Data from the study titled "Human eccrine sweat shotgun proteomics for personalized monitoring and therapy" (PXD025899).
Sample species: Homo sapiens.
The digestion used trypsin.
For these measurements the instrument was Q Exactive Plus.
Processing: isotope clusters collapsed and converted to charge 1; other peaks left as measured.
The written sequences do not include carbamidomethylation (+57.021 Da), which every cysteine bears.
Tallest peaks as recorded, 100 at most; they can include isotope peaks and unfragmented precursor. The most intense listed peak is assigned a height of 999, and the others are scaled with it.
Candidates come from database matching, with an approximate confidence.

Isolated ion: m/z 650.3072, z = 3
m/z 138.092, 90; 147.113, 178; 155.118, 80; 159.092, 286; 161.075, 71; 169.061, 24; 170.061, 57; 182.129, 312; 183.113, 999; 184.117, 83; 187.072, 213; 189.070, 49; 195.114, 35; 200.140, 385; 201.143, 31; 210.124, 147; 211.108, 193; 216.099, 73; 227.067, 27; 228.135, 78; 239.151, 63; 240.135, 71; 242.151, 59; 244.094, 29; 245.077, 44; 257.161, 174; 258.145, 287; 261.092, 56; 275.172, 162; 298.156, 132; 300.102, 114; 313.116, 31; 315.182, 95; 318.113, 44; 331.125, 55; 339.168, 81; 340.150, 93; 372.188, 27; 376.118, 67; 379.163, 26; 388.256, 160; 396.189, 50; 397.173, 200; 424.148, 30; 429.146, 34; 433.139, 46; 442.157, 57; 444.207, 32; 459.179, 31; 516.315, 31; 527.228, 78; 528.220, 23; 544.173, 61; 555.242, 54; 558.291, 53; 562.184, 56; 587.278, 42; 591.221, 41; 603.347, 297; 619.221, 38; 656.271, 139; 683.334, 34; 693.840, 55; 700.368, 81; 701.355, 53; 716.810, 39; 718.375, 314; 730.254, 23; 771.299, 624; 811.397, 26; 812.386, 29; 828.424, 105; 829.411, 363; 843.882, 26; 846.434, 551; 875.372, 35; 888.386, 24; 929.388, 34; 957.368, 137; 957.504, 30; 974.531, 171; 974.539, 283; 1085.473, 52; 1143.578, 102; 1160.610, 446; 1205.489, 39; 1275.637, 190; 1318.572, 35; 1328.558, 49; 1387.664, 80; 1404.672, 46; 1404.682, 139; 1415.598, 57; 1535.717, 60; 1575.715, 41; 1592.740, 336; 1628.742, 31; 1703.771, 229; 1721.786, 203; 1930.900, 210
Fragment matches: 147.113 y1, 275.172 y2, 138.092 y2²⁺, 388.256 y3, 516.315 y4, 603.347 y5, 718.375 y6, 846.434 y7, 974.531 y8, 1160.610 y9, 1275.637 y10, 1404.672 y11, 1535.717 y12, 1592.740 y13, 1721.786 y14, 228.135 b2, 257.161 y2-H2O, 258.145 y2-NH3, 700.368 y6-H2O, 701.355 y6-NH3, 828.424 y7-H2O, 829.411 y7-NH3, 957.504 y8-NH3, 1143.578 y9-NH3, 1387.664 y11-NH3, 693.840 y11-H2O²⁺, 1575.715 y13-NH3, 1703.771 y14-H2O, 210.124 b2-H2O, 211.108 b2-NH3, 339.168 b3-H2O, 340.150 b3-NH3, 396.189 b4-H2O, 397.173 b4-NH3, 527.228 b5-H2O, 528.220 b5-NH3, 656.271 b6-H2O, 771.299 b7-H2O, 1085.473 b9-H2O, 1328.558 b11-H2O, 1415.598 b12-H2O, 200.140 a2, 161.075 GM-CO internal, 169.061 EG-H2O internal, 187.072 EG internal, 189.070 GM internal, 216.099 SQ internal, 227.067 ED-H2O internal, 242.151 QL internal, 244.094 QD internal, 245.077 ED internal, 261.092 ME internal, 300.102 EGM-H2O internal, 313.116 QDS-H2O internal, 315.182 WK internal, 318.113 EGM internal, 331.125 QDS internal, 372.188 KQD internal, 376.118 MED internal, 433.139 GMED internal, 444.207 DSQL internal, 159.092 W immonium, 201.143 a2 13C
Best candidate: QVEGMEDWKQDSQLQK (very strong)
Modifications: none
Formula: C82H129N23O30S
Mass error: +0.1 ppm
Explained intensity: 71%
Backbone bonds with an ion: 14 of 15
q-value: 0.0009
Taxon: Homo sapiens
Precursor neutral mass: 1947.900 Da
Order taken from the database: Q1-V2